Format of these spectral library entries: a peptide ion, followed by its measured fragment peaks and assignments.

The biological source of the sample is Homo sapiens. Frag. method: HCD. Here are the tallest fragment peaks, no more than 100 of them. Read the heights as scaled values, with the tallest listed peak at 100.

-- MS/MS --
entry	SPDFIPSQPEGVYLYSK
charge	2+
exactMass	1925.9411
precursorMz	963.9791
| Mass | I | label |
| ----- | ----- | ----- |
| 1367.68 | 100 | y12 |
| 447.19 | 81 | b4 |
| 532.28 | 45 | a5 |
| 419.19 | 40 | a4 |
| 300.12 | 38 | b3 |
| 560.27 | 36 | b5 |
| 1055.54 | 33 | y9 |
| 360.15 | 15 | internal-PDF |
| 213.09 | 13 | internal-PD |
| 542.26 | 12 | b5-H2O |
| 673.36 | 12 | y5 |
| 684.35 | 11 | y12++ |
| 429.18 | 9 | b4-H2O |
| 829.45 | 8 | y7 |
| 397.21 | 7 | y3 |
| 263.10 | 7 | internal-DF |
| 695.34 | 7 |  |
| 282.11 | 7 | b3-H2O |
| 185.09 | 6 | b2 |
| 1134.54 | 6 |  |
| 1481.77 | 6 | y13 M+1 |
| 313.15 | 6 | internal-PSQ |
| 515.25 | 5 |  |
| 971.49 | 5 |  |
| 234.14 | 5 | y2 |
| 858.40 | 5 |  |
| 1349.67 | 5 | y12-H2O |
| 295.14 | 5 | internal-PSQ-H2O |
| 473.24 | 5 | internal-PDFI |
| 510.29 | 5 | y4 |
| 777.39 | 4 |  |
| 830.44 | 4 |  |
| 854.41 | 4 | b8-H2O |
| 1271.64 | 4 |  |
| 1270.63 | 4 | y11 |
| 1480.78 | 4 | y13 |
| 157.10 | 4 | a2 |
| 445.25 | 3 | internal-FIPS |
| 659.34 | 3 | internal-PEGVYL |
| 235.11 | 2 | internal-DF-CO |
| 120.08 | 2 | Imm-F |
| 472.32 | 2 |  |
| 846.44 | 2 |  |
| 822.41 | 2 |  |
| 348.19 | 2 |  |
| 129.10 | 2 | y1-H2O |
| 136.08 | 2 | Imm-Y |
| 1167.57 | 2 |  |
| 355.20 | 2 |  |
| 853.40 | 2 |  |
| 1166.58 | 2 | y10-NH3 |
| 546.26 | 2 | internal-PEGVY |
| 514.27 | 2 |  |
| 1183.60 | 2 | y10 |
| 384.15 | 2 |  |
| 740.89 | 2 | y13++ |
| 450.24 | 2 |  |
| 677.33 | 2 |  |
| 147.11 | 2 | y1 |
| 772.43 | 2 | y6 |
| 227.10 | 2 | internal-PE |
| 912.40 | 2 |  |
| 958.49 | 2 | y8 |
| 383.19 | 2 | internal-PEGV |
| 873.43 | 1 |  |
| 844.41 | 1 |  |
| 714.42 | 1 |  |
| 401.18 | 1 |  |
| 902.40 | 1 |  |
| 230.11 | 1 |  |
| 996.99 | 1 |  |
| 937.41 | 1 |  |
| 1373.61 | 1 |  |
| 1817.96 | 1 |  |
| 841.38 | 1 |  |
| 555.20 | 1 |  |
| 284.01 | 1 |  |
| 110.07 | 1 |  |
| 1013.44 | 1 |  |
| 402.17 | 1 |  |
| 412.15 | 1 |  |
| 368.19 | 1 |  |
| 184.11 | 1 |  |
| 524.25 | 1 |  |
| 502.26 | 1 |  |
| 130.09 | 1 | y1-NH3 |
| 413.20 | 1 |  |
| 294.95 | 1 |  |
Match confidence: very strong

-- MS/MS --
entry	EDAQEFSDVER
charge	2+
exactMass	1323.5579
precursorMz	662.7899
| Mass | I | label |
| ----- | ----- | ----- |
| 881.40 | 100 | y7 |
| 752.36 | 94 | y6 |
| 605.29 | 68 | y5 |
| 245.08 | 33 | b2 |
| 298.10 | 27 | b3-H2O |
| 403.23 | 26 | y3 |
| 175.12 | 26 | y1 |
| 992.44 | 26 | y8-NH3 |
| 200.10 | 25 | internal-AQ |
| 315.13 | 24 | internal-DAQ |
| 1009.46 | 21 | y8 |
| 518.26 | 20 | y4 |
| 147.11 | 20 |  |
| 129.10 | 19 |  |
| 1080.50 | 19 | y9 |
| 496.23 | 16 | y8-H2O++ |
| 101.07 | 16 | Imm-Q |
| 227.07 | 16 | b2-H2O |
| 120.08 | 15 | Imm-F |
| 426.16 | 15 | b4-H2O |
| 297.12 | 15 |  |
| 863.40 | 15 | y7-H2O |
| 270.11 | 14 |  |
| 110.07 | 14 |  |
| 304.16 | 13 | y2 |
| 102.06 | 12 | a1 |
| 241.08 | 12 |  |
| 258.11 | 11 | internal-QE |
| 555.21 | 11 | b5-H2O |
| 130.09 | 11 |  |
| 316.12 | 11 | b3 |
| 136.08 | 11 |  |
| 217.08 | 10 | a2 |
| 199.07 | 10 |  |
| 252.10 | 9 |  |
| 201.12 | 8 | internal-VE-CO |
| 444.18 | 8 | b4 |
| 194.25 | 8 |  |
| 183.08 | 8 |  |
| 329.15 | 7 | internal-AQE |
| 333.14 | 7 |  |
| 974.43 | 7 |  |
| 159.08 | 6 | internal-DA-CO |
| 181.06 | 6 |  |
| 187.07 | 6 | internal-DA |
| 408.15 | 6 |  |
| 382.15 | 6 |  |
| 187.14 | 5 |  |
| 233.13 | 5 |  |
| 951.43 | 5 |  |
| 173.13 | 5 |  |
| 312.12 | 5 |  |
| 159.09 | 5 |  |
| 343.16 | 5 |  |
| 991.46 | 5 | y8-H2O |
| 994.50 | 4 |  |
| 215.14 | 4 |  |
| 573.22 | 4 | b5 |
| 538.18 | 4 |  |
| 229.12 | 4 | internal-VE |
| 398.17 | 4 |  |
| 129.07 | 4 |  |
| 130.07 | 4 |  |
| 199.18 | 3 |  |
| 147.08 | 3 |  |
| 308.17 | 3 |  |
| 523.73 | 3 |  |
| 240.10 | 3 | internal-QE-H2O |
| 523.24 | 3 |  |
| 195.08 | 3 |  |
| 734.35 | 3 | y6-H2O |
| 892.39 | 3 |  |
| 244.09 | 3 |  |
| 155.08 | 3 |  |
| 1064.50 | 3 |  |
| 261.13 | 3 |  |
| 388.15 | 3 |  |
| 1045.46 | 3 |  |
| 890.42 | 3 |  |
| 891.41 | 3 |  |
| 1195.53 | 3 | y10 |
| 246.18 | 3 |  |
| 258.15 | 3 |  |
| 276.16 | 3 |  |
| 505.24 | 3 | y8++ |
| 510.19 | 3 |  |
| 723.33 | 3 |  |
| 532.24 | 2 | y9-NH3++ |
| 781.43 | 2 |  |
| 287.14 | 2 | y2-NH3 |
| 577.79 | 2 |  |
| 216.10 | 2 |  |
| 183.11 | 2 |  |
| 653.32 | 2 |  |
| 104.05 | 2 |  |
| 515.22 | 2 |  |
| 175.07 | 1 |  |
| 273.14 | 1 |  |
| 230.11 | 1 | internal-QE-CO |
| 235.11 | 1 | internal-FS |
Match confidence: very strong

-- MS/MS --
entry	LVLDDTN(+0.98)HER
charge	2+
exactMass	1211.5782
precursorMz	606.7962
| Mass | I | label |
| ----- | ----- | ----- |
| 185.17 | 100 | a2 |
| 1000.43 | 76 | y8 |
| 887.35 | 51 | y7 |
| 441.22 | 49 | y3 |
| 213.16 | 46 | b2 |
| 772.32 | 28 | y6 |
| 657.30 | 23 | y5 |
| 885.45 | 15 |  |
| 175.12 | 14 | y1 |
| 500.72 | 11 | y8++ |
| 367.20 | 10 |  |
| 444.18 | 8 | y7++ |
| 129.10 | 8 |  |
| 120.08 | 8 |  |
| 173.13 | 8 |  |
| 201.12 | 7 | internal-LD-CO |
| 251.12 | 7 |  |
| 1099.51 | 7 | y9 |
| 982.43 | 7 | y8-H2O |
| 556.25 | 6 | y4 |
| 147.11 | 6 |  |
| 798.42 | 6 |  |
| 110.07 | 6 | Imm-H |
| 1013.51 | 6 |  |
| 869.34 | 6 | y7-H2O |
| 983.42 | 6 | y8-NH3 |
| 136.08 | 5 |  |
| 466.27 | 5 |  |
| 128.11 | 5 |  |
| 1114.56 | 5 |  |
| 304.16 | 5 | y2 |
| 996.48 | 4 |  |
| 684.37 | 4 |  |
| 807.37 | 4 |  |
| 229.12 | 4 | internal-LD |
| 230.11 | 4 |  |
| 894.26 | 4 |  |
| 870.32 | 4 | y7-NH3 |
| 341.19 | 4 |  |
| 183.11 | 4 |  |
| 344.15 | 3 | internal-LDD |
| 386.67 | 3 | y6++ |
| 1011.43 | 3 |  |
| 537.30 | 3 |  |
| 322.19 | 3 |  |
| 304.28 | 3 |  |
| 310.18 | 3 |  |
| 460.18 | 3 |  |
| 185.17 | 3 |  |
| 313.11 | 3 |  |
| 518.74 | 2 |  |
| 990.02 | 2 |  |
| 917.41 | 2 |  |
| 498.25 | 2 |  |
| 193.10 | 2 |  |
| 791.72 | 2 |  |
| 455.41 | 2 |  |
| 1065.24 | 2 |  |
| 1063.49 | 2 |  |
| 270.15 | 2 |  |
| 286.22 | 2 |  |
| 294.39 | 2 |  |
| 130.09 | 2 |  |
| 223.62 | 2 |  |
| 1176.10 | 2 |  |
| 120.29 | 2 |  |
| 390.00 | 2 |  |
| 853.37 | 2 |  |
| 311.17 | 2 |  |
| 721.46 | 2 |  |
| 279.12 | 2 |  |
| 230.47 | 2 |  |
| 115.35 | 2 |  |
| 416.17 | 2 |  |
| 185.09 | 2 |  |
| 656.27 | 2 |  |
| 137.57 | 2 |  |
| 200.97 | 2 |  |
| 654.43 | 2 |  |
| 132.83 | 2 |  |
| 209.68 | 2 |  |
| 221.09 | 2 |  |
| 157.13 | 2 |  |
| 340.65 | 2 |  |
| 123.18 | 2 |  |
| 142.74 | 2 |  |
| 293.45 | 2 |  |
| 184.45 | 2 |  |
| 195.08 | 2 |  |
| 122.06 | 2 |  |
| 242.75 | 2 |  |
| 131.86 | 2 |  |
| 218.15 | 2 |  |
| 198.44 | 2 |  |
Match confidence: very strong

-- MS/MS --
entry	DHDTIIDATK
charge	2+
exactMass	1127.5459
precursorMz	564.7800
| Mass | I | label |
| ----- | ----- | ----- |
| 253.09 | 100 | b2 |
| 876.47 | 40 | y8 |
| 319.20 | 31 | y3 |
| 129.10 | 24 | y1-H2O |
| 368.12 | 23 | b3 |
| 434.23 | 23 | y4 |
| 147.11 | 22 | y1 |
| 110.07 | 22 | Imm-H |
| 225.10 | 22 | a2 |
| 761.44 | 21 | y7 |
| 236.07 | 20 |  |
| 248.16 | 17 | y2 |
| 350.11 | 17 | b3-H2O |
| 451.16 | 16 | b4-H2O |
| 130.09 | 15 | y1-NH3 |
| 547.32 | 15 |  |
| 469.17 | 13 | b4 |
| 235.08 | 12 | b2-H2O |
| 660.40 | 11 |  |
| 582.26 | 9 | b5 |
| 312.16 | 8 | internal-DTI-H2O |
| 555.77 | 8 | precursor-H2O++ |
| 507.27 | 8 | y9++ |
| 695.34 | 7 | b6 |
| 810.36 | 7 | b7 |
| 230.15 | 6 | y2-H2O |
| 136.09 | 6 |  |
| 881.39 | 6 |  |
| 700.40 | 4 |  |
| 301.19 | 4 | y3-H2O |
| 330.17 | 4 | internal-DTI |
| 743.43 | 4 | y7-H2O |
| 401.21 | 3 | internal-IDAT |
| 858.46 | 3 | y8-H2O |
| 180.08 | 3 |  |
| 208.07 | 3 |  |
| 554.26 | 3 | a5 |
| 383.19 | 3 |  |
| 294.95 | 3 |  |
| 190.06 | 3 |  |
| 229.12 | 3 | internal-ID |
| 677.33 | 2 | b6-H2O |
| 518.24 | 2 |  |
| 546.23 | 2 |  |
| 300.16 | 2 | internal-IDA |
| 793.36 | 2 |  |
| 166.06 | 2 |  |
| 547.77 | 2 |  |
| 546.78 | 2 |  |
| 218.06 | 2 |  |
| 547.20 | 2 |  |
| 325.16 | 2 |  |
| 186.12 | 2 |  |
| 415.18 | 2 |  |
| 226.12 | 2 |  |
| 516.24 | 2 |  |
| 207.09 | 2 |  |
| 360.68 | 2 |  |
| 136.08 | 2 |  |
| 284.16 | 2 |  |
| 189.08 | 2 |  |
| 239.15 | 1 |  |
| 110.07 | 1 |  |
| 175.12 | 1 |  |
| 183.15 | 1 |  |
| 165.08 | 1 |  |
| 191.62 | 1 |  |
| 145.38 | 1 |  |
| 123.84 | 1 |  |
| 138.07 | 1 |  |
| 144.06 | 1 |  |
Match confidence: very strong

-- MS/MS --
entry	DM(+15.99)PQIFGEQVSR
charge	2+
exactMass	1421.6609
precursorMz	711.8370
| Mass | I | label |
| ----- | ----- | ----- |
| 822.41 | 100 | y7 |
| 580.81 | 71 | y10++ |
| 1160.61 | 68 | y10 |
| 226.12 | 65 | internal-PQ |
| 675.34 | 53 | y6 |
| 935.49 | 45 | y8 |
| 182.04 | 43 |  |
| 213.16 | 26 |  |
| 339.20 | 23 | internal-PQI |
| 263.07 | 23 | b2 |
| 185.17 | 19 |  |
| 572.29 | 19 | y10-NH3++ |
| 489.28 | 16 | y4 |
| 227.18 | 15 |  |
| 199.18 | 9 |  |
| 1063.55 | 9 | y9 |
| 679.84 | 9 | precursor-CH4SO++ |
| 765.37 | 9 |  |
| 488.18 | 8 | b4 |
| 262.15 | 8 | y2 |
| 246.04 | 7 |  |
| 175.12 | 7 | y1 |
| 115.09 | 7 |  |
| 1095.53 | 6 |  |
| 1031.52 | 6 |  |
| 120.08 | 6 | Imm-F |
| 994.48 | 5 |  |
| 571.99 | 5 |  |
| 1208.65 | 5 |  |
| 1060.54 | 5 |  |
| 510.34 | 5 |  |
| 732.44 | 5 |  |
| 361.22 | 5 | y3 |
| 387.82 | 5 |  |
| 313.02 | 5 |  |
| 234.15 | 4 |  |
| 850.50 | 4 |  |
| 421.48 | 4 |  |
| 521.76 | 4 |  |
| 215.14 | 4 |  |
| 284.01 | 4 |  |
| 305.99 | 4 |  |
| 375.67 | 3 |  |
| 206.83 | 3 |  |
| 157.10 | 3 |  |
| 147.11 | 3 |  |
| 129.10 | 3 |  |
| 213.99 | 3 |  |
| 164.59 | 3 |  |
| 136.75 | 2 |  |
| 173.13 | 2 |  |
| 153.08 | 2 |  |
| 131.77 | 2 |  |
| 110.35 | 2 |  |
Match confidence: very strong